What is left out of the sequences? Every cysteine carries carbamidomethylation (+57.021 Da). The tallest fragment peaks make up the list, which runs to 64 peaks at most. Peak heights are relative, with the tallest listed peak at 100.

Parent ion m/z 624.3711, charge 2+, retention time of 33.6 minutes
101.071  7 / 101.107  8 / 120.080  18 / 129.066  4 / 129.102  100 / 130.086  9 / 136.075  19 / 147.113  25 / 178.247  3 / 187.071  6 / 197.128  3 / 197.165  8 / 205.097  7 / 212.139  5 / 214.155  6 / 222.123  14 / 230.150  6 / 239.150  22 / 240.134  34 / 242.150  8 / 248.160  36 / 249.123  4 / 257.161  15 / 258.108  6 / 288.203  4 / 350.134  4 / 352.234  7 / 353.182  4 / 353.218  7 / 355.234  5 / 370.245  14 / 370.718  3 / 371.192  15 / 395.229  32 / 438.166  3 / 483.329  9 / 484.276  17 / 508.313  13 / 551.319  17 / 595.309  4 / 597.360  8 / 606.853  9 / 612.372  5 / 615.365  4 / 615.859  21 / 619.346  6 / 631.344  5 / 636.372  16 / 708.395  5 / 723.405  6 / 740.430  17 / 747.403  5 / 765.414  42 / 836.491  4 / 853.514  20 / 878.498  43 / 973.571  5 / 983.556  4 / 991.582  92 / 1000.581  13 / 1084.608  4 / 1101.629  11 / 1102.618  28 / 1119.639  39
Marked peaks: 147.113 y_1 +K | 248.160 y_2 +T | 395.229 y_3 +F | 508.313 y_4 +I | 636.372 y_5 +Q | 765.414 y_6 +E | 878.498 y_7 +I | 991.582 y_8 +L | 1119.639 y_9 +Q | 257.161 b_2 +KQ | 370.245 b_3 +L | 483.329 b_4 +I | 612.372 b_5 +E | 740.430 b_6 +Q | 370.718 b_6 2+ | 853.514 b_7 +I | 1000.581 b_8 +F | 1101.629 b_9 +T | 551.319 b_9 2+ | 129.102 y_1-H2O | 130.086 y_1-NH3 | 230.150 y_2-H2O | 619.346 y_5-NH3 | 747.403 y_6-H2O | 973.571 y_8-H2O | 1102.618 y_9-NH3 | 239.150 b_2-H2O | 240.134 b_2-NH3 | 352.234 b_3-H2O | 353.218 b_3-NH3 | 723.405 b_6-NH3 | 836.491 b_7-NH3 | 983.556 b_8-NH3 | 1084.608 b_9-NH3 | 101.107 a_1 | 615.365 prec-H2O 2+ | 615.859 prec-NH3 2+ | 214.155 QL-CO internal | 242.150 QL internal | 249.123 FT internal | 258.108 EQ internal | 353.182 IEQ-H2O internal | 355.234 QLI internal | 371.192 IEQ internal | 484.276 QLIE internal | 101.071 Q immonium | 120.080 F immonium
Best match: KQLIEQIFTK, probability 0.99
Elemental formula: C58H98N14O16
Theoretical neutral mass: 1246.7285 Da
Precursor error: -0.7 ppm
Protein's organism: Prevotella intermedia
Precursor neutral mass: 1246.728 Da

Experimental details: The sample was sourced from Prevotella intermedia ATCC 25611 = DSM 20706. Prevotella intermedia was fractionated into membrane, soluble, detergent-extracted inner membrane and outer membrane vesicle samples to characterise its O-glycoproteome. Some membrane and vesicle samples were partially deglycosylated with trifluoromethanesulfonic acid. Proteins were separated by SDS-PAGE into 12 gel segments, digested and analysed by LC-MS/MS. Conditions of this sample: strain: ATCC 25611. Digestion enzyme: trypsin. Setup: Orbitrap Fusion Lumos, HCD.